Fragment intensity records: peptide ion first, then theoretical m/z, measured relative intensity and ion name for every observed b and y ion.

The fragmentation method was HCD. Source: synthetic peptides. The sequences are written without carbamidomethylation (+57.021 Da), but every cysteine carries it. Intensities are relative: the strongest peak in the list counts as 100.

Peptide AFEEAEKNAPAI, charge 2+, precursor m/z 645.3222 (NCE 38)
• (132.102; 25) "y1"
• (203.139; 15) "y2"
• (219.113; 100) "b2"
• (300.192; 91) "y3"
• (348.155; 24) "b3"
• (371.229; 13) "y4"
• (403.190; 2) "b7^2"
• (460.211; 1) "b8^2"
• (477.198; 16) "b4"
• (495.730; 1) "b9^2"
• (548.235; 9) "b5"
• (613.367; 15) "y6"
• (677.278; 9) "b6"
• (742.409; 7) "y7"
• (805.373; 6) "b7"
• (813.446; 8) "y8"
• (919.416; 18) "b8"
• (942.489; 4) "y9"
• (990.453; 15) "b9"
• (1071.532; 3) "y10"
• (1087.505; 1) "b10"

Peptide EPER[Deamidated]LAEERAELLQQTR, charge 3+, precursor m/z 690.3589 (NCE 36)
• (175.119; 6) "y1"
• (227.103; 2) "b2"
• (276.167; 2) "y2"
• (404.225; 3) "y3"
• (532.284; 9) "y4"
• (557.820; 10) "y9^2"
• (622.341; 32) "y10^2"
• (645.368; 7) "y5"
• (686.863; 30) "y11^2"
• (722.381; 100) "y12^2"
• (758.452; 9) "y6"
• (778.923; 80) "y13^2"
• (857.466; 4) "y14^2"
• (887.495; 3) "y7"
• (921.987; 3) "y15^2"
• (958.532; 5) "y8"

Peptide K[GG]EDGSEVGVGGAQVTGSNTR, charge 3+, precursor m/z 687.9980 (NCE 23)
• (276.167; 2) "y2"
• (318.159; 4) "y6^2"
• (367.693; 4) "y7^2"
• (372.188; 2) "b2"
• (390.210; 4) "y3"
• (430.193; 1) "b7^2"
• (431.723; 9) "y8^2"
• (458.704; 8) "b8^2"
• (467.241; 4) "y9^2"
• (477.242; 9) "y4"
• (487.215; 3) "b3"
• (495.752; 4) "y10^2"
• (508.238; 9) "b9^2"
• (524.263; 15) "y11^2"
• (534.263; 46) "y5"
• (536.749; 8) "b10^2"
• (544.236; 1) "b4"
• (565.260; 14) "b11^2"
• (573.797; 6) "y12^2"
• (600.778; 14) "b12^2"
• (602.307; 13) "y13^2"
• (631.268; 2) "b5"
• (635.311; 100) "y6"
• (651.842; 3) "y14^2"
• (664.807; 33) "b13^2"
• (714.342; 35) "b14^2"
• (716.363; 2) "y15^2"
• (734.379; 45) "y7"
• (760.311; 10) "b6"
• (764.866; 17) "b15^2"
• (793.376; 2) "b16^2"
• (836.892; 1) "b17^2"
• (859.379; 19) "b7"
• (862.438; 34) "y8"
• (916.401; 32) "b8"
• (933.475; 6) "y9"
• (944.438; 1) "b19^2"
• (990.496; 13) "y10"
• (1015.469; 29) "b9"
• (1047.518; 31) "y11"
• (1072.491; 11) "b10"
• (1129.512; 6) "b11"
• (1146.586; 1) "y12"
• (1200.549; 11) "b12"
• (1203.608; 3) "y13"
• (1328.608; 5) "b13"

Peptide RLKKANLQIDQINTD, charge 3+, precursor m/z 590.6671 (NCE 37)
• (134.045; 16) "y1"
• (235.092; 62) "y2"
• (270.192; 7) "b2"
• (299.213; 2) "b5^2"
• (349.135; 5) "y3"
• (356.235; 4) "b6^2"
• (398.287; 9) "b3"
• (412.777; 17) "b7^2"
• (476.806; 65) "b8^2"
• (526.382; 8) "b4"
• (533.348; 46) "b9^2"
• (590.862; 86) "b10^2"
• (597.419; 6) "b5"
• (654.891; 100) "b11^2"
• (711.433; 25) "b12^2"
• (768.454; 7) "b13^2"
• (824.547; 8) "b7"
• (952.605; 13) "b8"
• (1065.689; 6) "b9"
• (1180.716; 10) "b10"
• (1308.775; 4) "b11"

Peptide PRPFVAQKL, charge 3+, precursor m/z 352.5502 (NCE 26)
• (132.102; 16) "y1"
• (230.150; 3) "y4^2"
• (249.645; 9) "b4^2"
• (254.161; 29) "b2"
• (260.197; 37) "y2"
• (299.179; 6) "b5^2"
• (334.698; 4) "b6^2"
• (351.214; 3) "b3"
• (388.255; 6) "y3"
• (398.727; 2) "b7^2"
• (401.745; 3) "y7^2"
• (459.293; 39) "y4"
• (479.795; 4) "y8^2"
• (498.282; 100) "b4"
• (558.361; 7) "y5"
• (597.351; 19) "b5"
• (668.388; 7) "b6"
• (705.429; 2) "y6"
• (796.446; 4) "b7"